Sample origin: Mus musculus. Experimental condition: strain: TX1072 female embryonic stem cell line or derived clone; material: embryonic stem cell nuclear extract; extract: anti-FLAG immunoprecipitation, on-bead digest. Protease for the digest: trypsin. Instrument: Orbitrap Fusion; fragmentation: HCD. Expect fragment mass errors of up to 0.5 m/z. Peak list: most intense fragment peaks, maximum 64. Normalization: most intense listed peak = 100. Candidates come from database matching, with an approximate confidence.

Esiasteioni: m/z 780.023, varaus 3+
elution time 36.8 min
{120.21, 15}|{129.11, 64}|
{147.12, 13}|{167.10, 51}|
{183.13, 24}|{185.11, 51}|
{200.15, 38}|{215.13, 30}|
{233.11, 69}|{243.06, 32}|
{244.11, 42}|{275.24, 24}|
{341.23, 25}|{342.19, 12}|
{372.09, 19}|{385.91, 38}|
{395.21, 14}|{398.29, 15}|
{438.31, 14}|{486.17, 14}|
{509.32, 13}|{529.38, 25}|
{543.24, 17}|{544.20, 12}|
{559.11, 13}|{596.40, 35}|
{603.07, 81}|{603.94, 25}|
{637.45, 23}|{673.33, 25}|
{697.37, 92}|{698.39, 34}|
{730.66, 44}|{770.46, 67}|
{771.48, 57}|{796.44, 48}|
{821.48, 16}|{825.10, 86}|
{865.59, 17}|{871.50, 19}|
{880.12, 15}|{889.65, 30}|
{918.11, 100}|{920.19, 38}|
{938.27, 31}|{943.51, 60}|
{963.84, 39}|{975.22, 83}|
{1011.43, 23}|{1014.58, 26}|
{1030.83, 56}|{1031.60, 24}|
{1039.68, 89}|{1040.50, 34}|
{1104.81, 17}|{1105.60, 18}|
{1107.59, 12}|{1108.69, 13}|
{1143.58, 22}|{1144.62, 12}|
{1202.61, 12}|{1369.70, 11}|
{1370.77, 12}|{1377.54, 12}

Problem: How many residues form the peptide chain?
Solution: 20 residues long.

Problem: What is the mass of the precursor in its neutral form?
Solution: It comes to 2337.047 Da, via (m/z − 1.00728) × 3.

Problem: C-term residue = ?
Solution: K = lysine.

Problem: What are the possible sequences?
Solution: EMENGEFDDKEAFVTSAYKK
Reliability: 99%

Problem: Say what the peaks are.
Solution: F immonium 120.21; y1-H2O+ 129.11; y1+ 147.12; a2+ 233.11; b2-H2O+ 243.06; y2+ 275.24; b3-H2O+ 372.09; y3+ 438.31; b4-H2O+ 486.17; y4+ 509.32; b5-H2O+ 543.24; y5+ 596.40; b6-NH3+ 673.33; y6+ 697.37; y7+ 796.44; b14++ 821.48; y14++ 825.10; y15++ 889.65; y16++ 918.11; y8+ 943.51; y17++ 975.22; y9+ 1014.58; y18++ 1039.68; y19++ 1104.81; y10+ 1143.58; y10+ isotope 1144.62; y12-NH3+ 1369.70; b12-H2O+ 1377.54

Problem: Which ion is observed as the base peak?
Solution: m/z: 918.11 | Ion: y16++ | Description: the last 16 residues (GEFDDKEAFVTSAYKK), charge 2+

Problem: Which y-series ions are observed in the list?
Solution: y1, y2, y3, y4, y5, y6, y7, y8, y9, y10, y14, y15, y16, y17, y18 and y19.

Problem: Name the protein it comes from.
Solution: Nuclear speckle splicing regulatory protein 1 (Nsrp1, Q5NCR9), residues 130 to 149.